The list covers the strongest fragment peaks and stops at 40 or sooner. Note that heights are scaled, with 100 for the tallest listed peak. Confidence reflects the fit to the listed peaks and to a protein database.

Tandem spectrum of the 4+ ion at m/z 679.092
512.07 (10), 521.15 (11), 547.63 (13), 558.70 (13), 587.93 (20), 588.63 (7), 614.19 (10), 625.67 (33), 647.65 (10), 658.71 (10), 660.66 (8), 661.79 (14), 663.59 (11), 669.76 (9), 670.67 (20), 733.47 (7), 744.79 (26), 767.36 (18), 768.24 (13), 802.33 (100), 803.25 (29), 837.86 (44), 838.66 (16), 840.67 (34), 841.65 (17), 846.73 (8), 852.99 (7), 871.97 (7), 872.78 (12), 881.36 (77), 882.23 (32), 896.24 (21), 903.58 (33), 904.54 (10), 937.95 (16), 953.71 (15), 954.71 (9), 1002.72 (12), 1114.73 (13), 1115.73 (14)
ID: TGEEKPVVISADDGM(ox)RPNANVADLAK, high, 90%
PTMs: oxidation on M15; Elemental formula: C113H189N33O42S; Explained intensity: 53%; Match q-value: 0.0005; Neutral mass: 2712.339 Da
Fragment matches:
- y16^3, 558.70
- y17^3, 587.93
- y18^3, 625.67
- y19^3 or y12^2, 658.71
- y14^2, 744.79
- y15^2, 802.33
- y16^2, 837.86
- b8, 840.67
- b8 13C, 841.65
- y17-H2O^2, 871.97
- y17^2, 881.36
- y18^2, 937.95
- b9, 953.71
- b9 13C, 954.71

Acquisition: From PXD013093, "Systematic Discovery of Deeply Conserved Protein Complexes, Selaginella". The sample was taken from Selaginella moellendorffii. The sample: run type: fraction series; material: green tissue; extract: native protein extract, size exclusion chromatography; fraction: SEC fraction 23. Enzyme: trypsin. The peptides were measured on Orbitrap Fusion Lumos. The fragment scans are low resolution (about ±0.5 m/z).